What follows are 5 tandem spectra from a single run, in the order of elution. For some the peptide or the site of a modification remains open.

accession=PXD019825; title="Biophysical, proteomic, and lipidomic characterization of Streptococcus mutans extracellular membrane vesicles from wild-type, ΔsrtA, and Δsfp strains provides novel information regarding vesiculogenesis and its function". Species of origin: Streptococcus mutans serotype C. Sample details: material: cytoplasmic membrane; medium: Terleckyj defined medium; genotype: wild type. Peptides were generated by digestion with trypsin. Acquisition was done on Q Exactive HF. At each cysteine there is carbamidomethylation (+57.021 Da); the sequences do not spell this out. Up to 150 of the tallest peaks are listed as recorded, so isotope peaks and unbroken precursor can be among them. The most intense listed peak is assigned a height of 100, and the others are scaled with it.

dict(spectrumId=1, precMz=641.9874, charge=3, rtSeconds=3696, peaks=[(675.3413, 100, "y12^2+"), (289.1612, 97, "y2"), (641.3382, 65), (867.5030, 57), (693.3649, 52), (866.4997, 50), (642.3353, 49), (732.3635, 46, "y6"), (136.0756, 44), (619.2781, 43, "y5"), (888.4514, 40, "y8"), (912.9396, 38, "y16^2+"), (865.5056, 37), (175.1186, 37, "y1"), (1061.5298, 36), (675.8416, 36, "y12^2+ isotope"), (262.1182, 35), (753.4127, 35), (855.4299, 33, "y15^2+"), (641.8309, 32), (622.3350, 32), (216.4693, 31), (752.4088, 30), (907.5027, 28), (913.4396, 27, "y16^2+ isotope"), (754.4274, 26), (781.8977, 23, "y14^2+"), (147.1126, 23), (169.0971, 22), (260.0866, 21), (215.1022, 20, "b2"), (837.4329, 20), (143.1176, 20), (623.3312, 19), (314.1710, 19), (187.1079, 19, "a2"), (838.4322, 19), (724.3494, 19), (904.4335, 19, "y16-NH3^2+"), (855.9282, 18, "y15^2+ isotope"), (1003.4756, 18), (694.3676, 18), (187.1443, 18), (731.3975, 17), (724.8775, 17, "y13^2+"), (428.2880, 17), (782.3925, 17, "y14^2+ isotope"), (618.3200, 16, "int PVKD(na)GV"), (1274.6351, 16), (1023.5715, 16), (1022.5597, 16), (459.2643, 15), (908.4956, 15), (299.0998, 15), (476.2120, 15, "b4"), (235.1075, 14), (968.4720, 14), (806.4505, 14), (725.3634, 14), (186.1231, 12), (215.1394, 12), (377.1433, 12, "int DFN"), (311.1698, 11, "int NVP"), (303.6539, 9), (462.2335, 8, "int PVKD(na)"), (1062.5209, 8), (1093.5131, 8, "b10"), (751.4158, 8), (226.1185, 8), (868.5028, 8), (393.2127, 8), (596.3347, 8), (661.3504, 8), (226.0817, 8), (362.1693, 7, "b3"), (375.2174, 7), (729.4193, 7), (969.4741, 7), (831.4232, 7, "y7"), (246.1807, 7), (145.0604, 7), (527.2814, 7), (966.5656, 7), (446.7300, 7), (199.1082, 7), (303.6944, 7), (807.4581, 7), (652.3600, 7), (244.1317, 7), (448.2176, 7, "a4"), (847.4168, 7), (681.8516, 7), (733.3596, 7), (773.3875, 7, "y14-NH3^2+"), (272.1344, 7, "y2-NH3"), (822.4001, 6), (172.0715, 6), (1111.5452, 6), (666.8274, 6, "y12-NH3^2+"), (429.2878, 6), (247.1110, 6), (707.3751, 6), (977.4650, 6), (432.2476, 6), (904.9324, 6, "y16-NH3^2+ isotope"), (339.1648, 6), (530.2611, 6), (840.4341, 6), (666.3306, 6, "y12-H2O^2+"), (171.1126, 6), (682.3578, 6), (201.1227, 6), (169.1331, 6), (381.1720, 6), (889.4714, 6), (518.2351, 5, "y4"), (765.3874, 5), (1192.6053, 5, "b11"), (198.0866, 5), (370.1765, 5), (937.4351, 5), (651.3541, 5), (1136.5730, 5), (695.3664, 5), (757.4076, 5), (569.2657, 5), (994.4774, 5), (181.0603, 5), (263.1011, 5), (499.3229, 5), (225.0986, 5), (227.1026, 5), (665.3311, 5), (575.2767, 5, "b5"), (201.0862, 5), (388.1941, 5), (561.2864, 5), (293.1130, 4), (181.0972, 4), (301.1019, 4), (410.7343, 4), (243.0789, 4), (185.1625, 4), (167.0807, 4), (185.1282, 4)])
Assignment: VDFNVPVKDGVITNDNR with a sodium ion in place of a proton (+21.982 Da); the site is not settled
Assignment confidence: probable
Other candidates: none

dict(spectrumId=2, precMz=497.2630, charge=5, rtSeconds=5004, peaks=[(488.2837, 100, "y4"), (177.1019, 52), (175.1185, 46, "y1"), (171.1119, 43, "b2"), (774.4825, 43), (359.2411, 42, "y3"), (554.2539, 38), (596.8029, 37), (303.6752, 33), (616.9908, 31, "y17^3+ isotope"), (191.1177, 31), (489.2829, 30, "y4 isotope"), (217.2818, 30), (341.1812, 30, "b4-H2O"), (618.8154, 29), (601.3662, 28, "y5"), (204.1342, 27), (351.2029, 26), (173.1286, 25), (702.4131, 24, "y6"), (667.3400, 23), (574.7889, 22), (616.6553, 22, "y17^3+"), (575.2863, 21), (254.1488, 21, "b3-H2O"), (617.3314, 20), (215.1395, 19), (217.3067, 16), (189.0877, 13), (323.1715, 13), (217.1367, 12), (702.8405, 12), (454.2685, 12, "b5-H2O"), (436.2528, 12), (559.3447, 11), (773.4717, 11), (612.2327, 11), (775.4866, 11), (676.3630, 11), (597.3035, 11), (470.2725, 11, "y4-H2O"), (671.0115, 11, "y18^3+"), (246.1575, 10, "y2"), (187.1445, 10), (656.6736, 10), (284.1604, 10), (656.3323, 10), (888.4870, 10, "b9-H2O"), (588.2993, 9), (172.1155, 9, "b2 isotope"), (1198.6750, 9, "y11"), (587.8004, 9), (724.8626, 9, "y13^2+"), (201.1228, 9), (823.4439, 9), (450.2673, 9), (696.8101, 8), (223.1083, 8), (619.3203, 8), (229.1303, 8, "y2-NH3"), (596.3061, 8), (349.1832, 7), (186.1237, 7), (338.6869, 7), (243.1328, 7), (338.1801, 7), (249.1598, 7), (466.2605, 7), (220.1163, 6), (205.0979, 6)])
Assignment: VATSIYGTIKPDPTLGQTIEIAR with a calcium ion in place of two protons (+37.947 Da) (unlocalised)
Assignment confidence: probable
Other candidates: none

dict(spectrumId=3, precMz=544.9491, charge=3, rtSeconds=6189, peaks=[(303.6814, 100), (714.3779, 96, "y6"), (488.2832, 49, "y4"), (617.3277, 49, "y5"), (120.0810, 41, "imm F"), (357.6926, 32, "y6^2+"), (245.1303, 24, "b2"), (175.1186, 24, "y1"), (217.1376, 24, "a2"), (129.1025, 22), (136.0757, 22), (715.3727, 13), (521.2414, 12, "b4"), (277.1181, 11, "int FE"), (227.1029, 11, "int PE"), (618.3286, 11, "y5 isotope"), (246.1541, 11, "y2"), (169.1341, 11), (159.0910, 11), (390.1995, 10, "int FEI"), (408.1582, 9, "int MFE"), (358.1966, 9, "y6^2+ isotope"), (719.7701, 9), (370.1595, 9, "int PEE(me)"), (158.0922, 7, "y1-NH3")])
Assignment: IMFEIADVPEE(me)VAR
Assignment confidence: likely
Other candidates: IMFEIADVPE(me)EVAR (unlikely)
The fragments leave the site open.

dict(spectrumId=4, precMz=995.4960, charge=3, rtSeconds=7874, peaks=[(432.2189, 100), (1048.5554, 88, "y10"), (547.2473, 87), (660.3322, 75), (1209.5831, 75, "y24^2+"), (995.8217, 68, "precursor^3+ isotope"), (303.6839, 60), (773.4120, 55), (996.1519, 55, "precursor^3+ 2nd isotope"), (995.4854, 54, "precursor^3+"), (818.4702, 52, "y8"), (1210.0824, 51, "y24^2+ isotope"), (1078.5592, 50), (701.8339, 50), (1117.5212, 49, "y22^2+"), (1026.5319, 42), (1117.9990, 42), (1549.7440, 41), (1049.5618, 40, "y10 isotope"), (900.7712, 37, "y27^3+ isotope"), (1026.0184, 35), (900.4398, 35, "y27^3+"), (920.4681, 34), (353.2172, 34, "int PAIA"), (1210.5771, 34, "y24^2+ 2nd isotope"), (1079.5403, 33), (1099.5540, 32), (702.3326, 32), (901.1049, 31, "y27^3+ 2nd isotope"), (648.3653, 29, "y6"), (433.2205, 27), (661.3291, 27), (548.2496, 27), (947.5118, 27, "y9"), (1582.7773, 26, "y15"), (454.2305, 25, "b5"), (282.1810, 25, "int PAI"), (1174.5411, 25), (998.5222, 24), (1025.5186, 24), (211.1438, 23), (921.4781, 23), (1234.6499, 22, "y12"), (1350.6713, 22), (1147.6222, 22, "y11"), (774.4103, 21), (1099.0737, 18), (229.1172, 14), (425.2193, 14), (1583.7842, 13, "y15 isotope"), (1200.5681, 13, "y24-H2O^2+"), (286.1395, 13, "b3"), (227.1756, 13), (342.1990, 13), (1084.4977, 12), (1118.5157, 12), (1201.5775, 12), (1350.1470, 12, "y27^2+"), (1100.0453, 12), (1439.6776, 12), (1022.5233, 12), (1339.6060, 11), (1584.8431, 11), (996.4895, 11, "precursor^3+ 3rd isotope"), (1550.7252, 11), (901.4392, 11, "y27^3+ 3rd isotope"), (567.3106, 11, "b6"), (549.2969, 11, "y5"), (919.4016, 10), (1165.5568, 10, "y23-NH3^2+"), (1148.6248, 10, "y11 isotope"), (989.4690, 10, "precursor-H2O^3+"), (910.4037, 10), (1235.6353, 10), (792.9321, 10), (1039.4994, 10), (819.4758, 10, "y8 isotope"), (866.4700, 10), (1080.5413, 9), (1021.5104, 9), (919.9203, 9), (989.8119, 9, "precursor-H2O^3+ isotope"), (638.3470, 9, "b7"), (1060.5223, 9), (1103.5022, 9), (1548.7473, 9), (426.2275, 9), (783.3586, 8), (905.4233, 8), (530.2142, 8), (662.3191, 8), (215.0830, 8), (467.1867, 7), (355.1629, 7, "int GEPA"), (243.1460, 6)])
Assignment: VGEPAIAIGSPLGSDYANSVTEGIVSSLSR with a potassium ion in place of a proton (+37.956 Da); the site is not settled
Assignment confidence: possible
Other candidates: none

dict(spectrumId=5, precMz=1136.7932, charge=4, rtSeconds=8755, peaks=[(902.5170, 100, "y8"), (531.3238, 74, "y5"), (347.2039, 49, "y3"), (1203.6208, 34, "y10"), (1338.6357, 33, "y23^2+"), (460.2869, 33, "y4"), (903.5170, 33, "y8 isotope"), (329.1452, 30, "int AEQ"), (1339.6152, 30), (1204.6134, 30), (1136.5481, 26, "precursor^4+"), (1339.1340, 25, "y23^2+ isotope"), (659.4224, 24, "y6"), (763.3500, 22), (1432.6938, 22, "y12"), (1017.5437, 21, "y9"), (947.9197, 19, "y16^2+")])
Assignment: SAAEQIDYIEELVN(deam)KYPIITIEDAM(ox)DENDWDGWKALTAR isolated at M+1
Assignment confidence: possible
Other candidates: SAAEQIDYIEELVNKYPIITIEDAM(ox)DENDWDGWKALTAR isolated at M+2 (unlikely); SAAEQ(deam)IDYIEELVNKYPIITIEDAM(ox)DENDWDGWKALTAR isolated at M+1 (unlikely)
Either deamidation, or the instrument picked a heavier isotope.